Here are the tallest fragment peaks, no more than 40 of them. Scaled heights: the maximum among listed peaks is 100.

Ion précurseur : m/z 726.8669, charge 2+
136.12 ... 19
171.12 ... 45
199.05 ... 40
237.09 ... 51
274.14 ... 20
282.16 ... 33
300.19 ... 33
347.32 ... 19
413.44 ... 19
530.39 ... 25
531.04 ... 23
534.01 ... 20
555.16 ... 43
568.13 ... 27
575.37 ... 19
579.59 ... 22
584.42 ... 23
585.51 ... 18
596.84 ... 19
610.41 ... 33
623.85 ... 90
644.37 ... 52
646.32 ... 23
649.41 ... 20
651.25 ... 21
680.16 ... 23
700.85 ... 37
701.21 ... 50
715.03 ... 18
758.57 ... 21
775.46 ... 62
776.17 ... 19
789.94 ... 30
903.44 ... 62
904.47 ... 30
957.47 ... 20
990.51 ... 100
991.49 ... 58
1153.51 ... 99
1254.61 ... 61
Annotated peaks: 136.12 [imm(Y)] | 171.12 [a(2)] | 199.05 [b(2)] | 274.14 [y(2)] | 282.16 [b(3)-H2O] | 300.19 [b(3)] | 530.39 [y(4)] | 644.37 [y(5)] | 775.46 [y(6)] | 903.44 [y(7)] | 904.47 [y(7) iso1] | 990.51 [y(8)] | 991.49 [y(8) iso1] | 1153.51 [y(9)] | 1254.61 [y(10)]
Plausible peptides:
#1 VVTYSQMNQQVR | very strong
PTMs: none | Elemental formula: C61H101N19O20S | Explained intensity: 51% | Backbone bonds with an ion: 8 of 11 | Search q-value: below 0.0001 | From protein: Phycobilisome linker polypeptide (Tery_0985, Q117F9) | Taxon: Trichodesmium erythraeum | Neutral mass: 1451.719 Da | Order not shown by the fragments: V11-R12

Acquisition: This sample is of Trichodesmium erythraeum IMS101 origin. Sample conditions: strain: IMS101. Digestion was done with trypsin. Instrument of acquisition: Orbitrap Fusion. Fragment tolerance: 0.5 m/z.